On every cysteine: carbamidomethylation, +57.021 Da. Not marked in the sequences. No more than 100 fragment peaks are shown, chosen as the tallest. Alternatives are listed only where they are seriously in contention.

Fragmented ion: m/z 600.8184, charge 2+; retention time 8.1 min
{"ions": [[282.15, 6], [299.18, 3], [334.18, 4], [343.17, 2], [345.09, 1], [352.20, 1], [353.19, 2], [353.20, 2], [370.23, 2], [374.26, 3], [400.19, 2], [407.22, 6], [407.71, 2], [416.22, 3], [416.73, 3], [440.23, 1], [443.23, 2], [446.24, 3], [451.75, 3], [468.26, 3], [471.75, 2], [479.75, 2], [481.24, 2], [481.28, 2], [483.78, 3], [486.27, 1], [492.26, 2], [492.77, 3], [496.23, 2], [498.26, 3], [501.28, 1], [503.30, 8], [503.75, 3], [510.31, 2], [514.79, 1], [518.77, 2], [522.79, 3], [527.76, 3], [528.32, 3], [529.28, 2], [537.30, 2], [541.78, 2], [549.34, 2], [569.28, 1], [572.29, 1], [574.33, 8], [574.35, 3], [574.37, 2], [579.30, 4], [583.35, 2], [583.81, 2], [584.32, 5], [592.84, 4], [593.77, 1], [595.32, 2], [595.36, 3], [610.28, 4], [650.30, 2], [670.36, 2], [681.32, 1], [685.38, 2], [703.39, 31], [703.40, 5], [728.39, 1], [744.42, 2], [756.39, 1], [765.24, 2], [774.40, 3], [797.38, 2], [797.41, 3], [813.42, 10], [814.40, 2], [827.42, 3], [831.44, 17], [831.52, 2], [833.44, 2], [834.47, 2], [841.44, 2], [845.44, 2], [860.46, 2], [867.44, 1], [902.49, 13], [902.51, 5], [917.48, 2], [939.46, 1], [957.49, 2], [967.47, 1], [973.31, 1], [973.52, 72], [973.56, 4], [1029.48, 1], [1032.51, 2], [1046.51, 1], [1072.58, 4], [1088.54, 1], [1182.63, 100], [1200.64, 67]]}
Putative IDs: {"QVAAQEAERAK": 0.99}
Chemical formula: C49H85N17O18 | Calculated mass: 1199.6258 Da | Error: -3.0 ppm | Intensity explained: 53% | Backbone bonds with an ion: 10 of 10 | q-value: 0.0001 | Precursor neutral mass: 1199.622 Da
Peak identities: {"y3": 374.26, "y4": 503.30, "y5": 574.33, "y6": 703.39, "y7": 831.44, "y7++": 416.22, "y8": 902.49, "y8++": 451.75, "y9": 973.52, "y10": 1072.58, "b3": 299.18, "b5": 498.26, "b9++": 492.26, "b10++": 527.76, "y4-NH3": 486.27, "y6-H2O": 685.38, "y7-H2O": 813.42, "y7-NH3": 814.40, "y7-H2O++": 407.22, "y7-NH3++": 407.71, "y8-NH3++": 443.23, "b3-NH3": 282.15, "b4-H2O": 352.20, "b4-NH3": 353.19, "b5-NH3": 481.24, "b6-NH3": 610.28, "b7-NH3": 681.32, "b10-H2O++": 518.77, "prec": 1200.64}

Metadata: The sample comes from Arabidopsis thaliana. Sample details: material: seedlings; time: 10 days; extract: anti-GFP immunoprecipitation. Proteolytic enzyme: trypsin. Tandem mass spectra were obtained on timsTOF Pro by means of CID fragmentation.